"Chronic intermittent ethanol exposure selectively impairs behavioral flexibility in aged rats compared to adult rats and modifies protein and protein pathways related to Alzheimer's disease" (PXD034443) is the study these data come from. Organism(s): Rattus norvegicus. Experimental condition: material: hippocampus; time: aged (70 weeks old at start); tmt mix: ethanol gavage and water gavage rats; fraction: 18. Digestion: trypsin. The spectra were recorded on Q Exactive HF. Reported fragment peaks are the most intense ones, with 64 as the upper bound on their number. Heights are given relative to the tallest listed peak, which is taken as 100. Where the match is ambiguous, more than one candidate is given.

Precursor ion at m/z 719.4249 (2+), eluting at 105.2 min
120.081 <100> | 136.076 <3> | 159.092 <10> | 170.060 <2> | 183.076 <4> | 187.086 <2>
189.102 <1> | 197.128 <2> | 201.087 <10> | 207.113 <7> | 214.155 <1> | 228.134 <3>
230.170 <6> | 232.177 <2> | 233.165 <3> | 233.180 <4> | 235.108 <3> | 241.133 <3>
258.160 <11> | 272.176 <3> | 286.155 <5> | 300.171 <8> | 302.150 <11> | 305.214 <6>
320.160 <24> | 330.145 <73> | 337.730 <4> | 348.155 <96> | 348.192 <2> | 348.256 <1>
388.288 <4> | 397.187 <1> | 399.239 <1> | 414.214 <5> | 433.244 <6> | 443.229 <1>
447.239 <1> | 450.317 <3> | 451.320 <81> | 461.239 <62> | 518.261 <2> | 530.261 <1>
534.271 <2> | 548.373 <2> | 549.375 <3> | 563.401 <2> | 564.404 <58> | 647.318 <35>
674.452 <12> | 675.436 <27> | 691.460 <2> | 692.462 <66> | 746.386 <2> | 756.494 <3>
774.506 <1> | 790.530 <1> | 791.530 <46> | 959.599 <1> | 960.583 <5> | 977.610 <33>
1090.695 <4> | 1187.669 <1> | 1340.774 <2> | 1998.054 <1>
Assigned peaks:
| m/z | ion |
|---|---|
| 120.081 | imm. F |
| 159.092 | imm. W |
| 183.076 | b2-H2O |
| 201.087 | b2 |
| 207.113 | int. SF-CO |
| 228.134 | int. VQ |
| 235.108 | int. SF |
| 258.160 | int. WV-CO |
| 272.176 | int. IW-CO |
| 286.155 | int. WV |
| 300.171 | int. IW |
| 305.214 | tag ion |
| 320.160 | a3 |
| 330.145 | b3-H2O |
| 348.155 | b3 |
| 348.192 | int. SFI |
| 399.239 | int. IWV |
| 414.214 | int. WVQ |
| 433.244 | a4 |
| 443.229 | b4-H2O |
| 447.239 | int. FIW |
| 451.320 | y1 |
| 461.239 | b4 |
| 534.271 | int. SFIW |
| 564.404 | y2 |
| 647.318 | b5 |
| 674.452 | y3-H2O |
| 675.436 | y3-NH3 |
| 692.462 | y3 |
| 746.386 | b6 |
| 774.506 | y4-NH3 |
| 791.530 | y4 |
| 960.583 | y5-NH3 |
| 977.610 | y5 |
| 1090.695 | y6 |
Ranking:
1) [Acetyl]-ASFIWVQLK[TMTpro] (0.99)
Precursor error: +0.0 ppm
Explained intensity: 92%
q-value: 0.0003
Source protein: Programmed cell death 6-interacting protein (Pdcd6ip, Q9QZA2)
Protein positions: 2-10
Order not shown by the fragments: A1-S2